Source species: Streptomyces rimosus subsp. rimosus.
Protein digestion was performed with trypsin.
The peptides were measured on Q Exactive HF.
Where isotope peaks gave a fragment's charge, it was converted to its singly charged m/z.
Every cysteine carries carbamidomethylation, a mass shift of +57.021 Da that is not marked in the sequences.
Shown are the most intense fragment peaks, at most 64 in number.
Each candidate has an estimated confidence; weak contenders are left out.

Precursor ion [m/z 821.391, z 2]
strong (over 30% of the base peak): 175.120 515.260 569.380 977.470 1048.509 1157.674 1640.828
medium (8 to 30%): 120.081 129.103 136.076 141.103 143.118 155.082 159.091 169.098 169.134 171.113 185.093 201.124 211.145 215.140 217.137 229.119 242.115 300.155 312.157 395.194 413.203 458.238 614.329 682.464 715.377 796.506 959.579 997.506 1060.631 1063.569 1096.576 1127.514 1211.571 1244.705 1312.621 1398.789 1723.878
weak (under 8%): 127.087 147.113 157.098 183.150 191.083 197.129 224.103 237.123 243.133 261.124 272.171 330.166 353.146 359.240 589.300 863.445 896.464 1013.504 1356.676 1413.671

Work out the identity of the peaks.
175.120 = y1; 458.238 = y4; 515.260 = y5; 614.329 = y6; 715.377 = y7; 977.470 = y9; 1048.509 = y10; 1211.571 = y11; 1312.621 = y12; 1413.671 = y13; 229.119 = b2; 330.166 = b3; 312.157 = b3-H2O; 413.203 = b4-H2O; 201.124 = a2; 120.081 = immonium F; 136.076 = immonium Y

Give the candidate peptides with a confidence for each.
1) DLTTYADFTVGPGER | 99%

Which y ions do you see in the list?
y1, y4, y5, y6, y7, y9, y10, y11, y12 and y13.

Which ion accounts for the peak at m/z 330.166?
The signal at m/z 330.166 corresponds to b3, namely the first 3 residues (DLT), charge 1+.